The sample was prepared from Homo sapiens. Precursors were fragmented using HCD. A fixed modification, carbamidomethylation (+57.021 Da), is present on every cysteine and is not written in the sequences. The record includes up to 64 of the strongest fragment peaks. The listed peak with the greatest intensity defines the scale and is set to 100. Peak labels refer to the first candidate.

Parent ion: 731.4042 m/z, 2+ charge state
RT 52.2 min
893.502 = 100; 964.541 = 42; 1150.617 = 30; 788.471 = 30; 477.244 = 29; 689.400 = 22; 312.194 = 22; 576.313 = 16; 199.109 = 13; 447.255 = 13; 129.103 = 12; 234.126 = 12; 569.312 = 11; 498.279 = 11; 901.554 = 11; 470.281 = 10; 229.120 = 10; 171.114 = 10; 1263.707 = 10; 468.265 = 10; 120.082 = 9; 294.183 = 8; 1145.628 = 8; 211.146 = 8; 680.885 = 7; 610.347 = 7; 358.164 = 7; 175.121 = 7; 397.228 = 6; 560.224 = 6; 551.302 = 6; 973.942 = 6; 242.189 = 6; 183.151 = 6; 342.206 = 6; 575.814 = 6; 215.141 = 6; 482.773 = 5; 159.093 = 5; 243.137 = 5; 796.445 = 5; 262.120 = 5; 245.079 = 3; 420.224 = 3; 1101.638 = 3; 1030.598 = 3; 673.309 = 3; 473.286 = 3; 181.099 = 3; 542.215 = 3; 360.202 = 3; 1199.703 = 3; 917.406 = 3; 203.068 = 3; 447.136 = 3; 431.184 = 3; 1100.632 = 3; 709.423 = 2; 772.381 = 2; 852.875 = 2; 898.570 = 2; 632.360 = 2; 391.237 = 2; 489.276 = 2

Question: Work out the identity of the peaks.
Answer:
y1: 175.121
y3: 360.202
y4: 473.286
y5: 610.347
y6: 709.423
y7: 796.445
y8: 893.502
y8++: 447.255
y9: 964.541
y9++: 482.773
y10: 1150.617
y10++: 575.814
y11: 1263.707
y11++: 632.360
y12++: 680.885
b2: 199.109
b3: 312.194
b4: 498.279
b5: 569.312
b2-H2O: 181.099
b3-H2O: 294.183
b5-H2O: 551.302
a2: 171.114
a4: 470.281
int PL-CO: 183.151
int PL: 211.146
int PLW: 397.228
int PLWA: 468.265
imm W: 159.093

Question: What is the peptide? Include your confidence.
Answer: TPLWAPSVHIGQR
Confidence: firm, 99%